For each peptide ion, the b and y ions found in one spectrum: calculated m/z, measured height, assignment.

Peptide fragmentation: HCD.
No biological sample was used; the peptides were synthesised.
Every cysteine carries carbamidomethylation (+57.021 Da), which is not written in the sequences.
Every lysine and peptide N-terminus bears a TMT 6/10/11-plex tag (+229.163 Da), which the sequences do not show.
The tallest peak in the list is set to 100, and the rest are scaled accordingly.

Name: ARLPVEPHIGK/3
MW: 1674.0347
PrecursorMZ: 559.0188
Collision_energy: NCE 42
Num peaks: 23
229.158 10 b2++
285.700 3 b3++
301.207 3 b1
334.226 7 b4++
342.224 21 y4++
376.276 17 y1
383.760 6 b5++
390.750 6 y5++
433.297 100 y2
448.282 30 b6++
457.308 8 b2
496.808 39 b7++
546.381 69 y3
565.338 25 b8++
570.393 2 b3
621.880 3 b9++
667.445 2 b4
683.440 12 y4
766.514 5 b5
780.493 13 y5
895.556 20 b6
992.609 3 b7
1129.668 3 b8

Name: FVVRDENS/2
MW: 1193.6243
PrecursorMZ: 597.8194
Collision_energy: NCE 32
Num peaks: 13
106.050 5 y1
220.093 10 y2
366.242 24 b4++
377.239 44 b1
423.755 96 b5++
476.307 61 b2
488.277 95 b6++
545.298 100 b7++
575.375 73 b3
620.263 9 y5
719.332 25 y6
818.400 69 y7
975.546 7 b6

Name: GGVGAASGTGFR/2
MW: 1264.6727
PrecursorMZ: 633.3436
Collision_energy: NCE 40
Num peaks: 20
175.119 100 y1
287.192 19 b1
322.187 10 y2
344.213 46 b2
379.209 15 y3
443.282 44 b3
480.257 6 y4
500.303 44 b4
537.278 17 y5
571.340 89 b5
642.377 77 b6
695.347 19 y7
729.409 30 b7
766.384 12 y8
786.431 35 b8
823.406 49 y9
887.478 20 b9
922.474 9 y10
944.500 33 b10
979.496 17 y11

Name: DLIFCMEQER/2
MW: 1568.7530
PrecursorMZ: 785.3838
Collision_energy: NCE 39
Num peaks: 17
175.119 64 y1
304.162 6 y2
345.197 100 b1
432.220 26 y3
458.281 63 b2
561.263 6 y4
571.365 67 b3
692.303 9 y5
718.434 37 b4
852.334 16 y6
878.464 36 b5
999.402 29 y7
1009.505 9 b6
1112.486 17 y8
1138.547 12 b7
1225.570 29 y9
1395.649 6 b9

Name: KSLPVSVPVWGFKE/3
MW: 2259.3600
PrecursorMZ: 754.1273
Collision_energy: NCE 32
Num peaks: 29
337.734 4 b2++
394.276 26 b3++
442.802 4 b4++
448.247 10 y5++
492.336 28 b5++
505.318 12 y2
535.852 100 b6++
546.308 33 y7++
585.387 88 b7++
587.428 3 b1
595.842 2 y8++
633.913 6 b8++
652.387 11 y3
674.460 3 b2
683.447 24 b9++
709.408 43 y4
776.487 3 b10++
787.544 12 b3
804.997 2 b11++
895.488 43 y5
983.665 4 b5
994.556 9 y6
1070.697 14 b6
1091.609 63 y7
1169.766 21 b7
1190.677 2 y8
1277.709 4 y9
1365.887 2 b9
1473.830 2 y11

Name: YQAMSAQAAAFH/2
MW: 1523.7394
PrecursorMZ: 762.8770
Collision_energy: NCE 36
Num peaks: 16
156.077 100 y1
303.145 27 y2
374.182 8 y3
393.234 10 b1
445.219 4 y4
516.257 2 y5
521.292 14 b2
592.329 20 b3
723.370 24 b4
810.402 19 b5
881.439 16 b6
1009.497 16 b7
1080.535 13 b8
1151.572 12 b9
1222.609 8 b10
1369.677 1 b11

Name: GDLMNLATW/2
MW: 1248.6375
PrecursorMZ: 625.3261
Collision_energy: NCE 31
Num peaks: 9
205.097 30 y1
306.145 32 y2
402.219 5 b2
515.303 16 b3
646.343 24 b4
760.386 100 b5
873.470 40 b6
944.507 40 b7
1045.555 13 b8

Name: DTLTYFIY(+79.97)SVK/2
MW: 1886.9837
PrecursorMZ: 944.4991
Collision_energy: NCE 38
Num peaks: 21
345.197 55 b1
376.276 100 y1
446.245 54 b2
475.344 22 y2
533.283 1 y6++
559.329 49 b3
562.376 40 y3
660.377 55 b4
805.406 42 y4
823.440 43 b5
918.490 19 y5
970.508 45 b6
1065.558 25 y6
1083.592 19 b7
1228.622 14 y7
1326.622 5 b8
1329.669 10 y8
1413.654 3 b9
1442.753 4 y9
1512.723 2 b10
1543.801 3 y10

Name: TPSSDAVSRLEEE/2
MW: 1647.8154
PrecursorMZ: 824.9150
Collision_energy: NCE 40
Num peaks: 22
148.060 6 y1
277.103 3 y2
331.218 100 b1
515.303 5 b3
519.230 2 y4
565.804 9 b9++
602.335 3 b4
622.346 1 b10++
675.331 5 y5
686.867 5 b11++
717.362 40 b5
751.388 5 b12++
762.363 8 y6
788.399 32 b6
861.431 4 y7
887.467 11 b7
932.468 52 y8
974.499 3 b8
1047.495 4 y9
1134.527 5 y10
1221.559 6 y11
1318.612 28 y12

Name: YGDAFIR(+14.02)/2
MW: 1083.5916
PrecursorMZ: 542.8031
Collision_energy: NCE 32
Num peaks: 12
189.135 100 y1
302.219 3 y2
393.234 15 b1
449.287 2 y3
450.255 4 b2
520.324 90 y4
565.282 84 b3
635.351 5 y5
636.319 35 b4
692.373 23 y6
783.387 87 b5
896.472 35 b6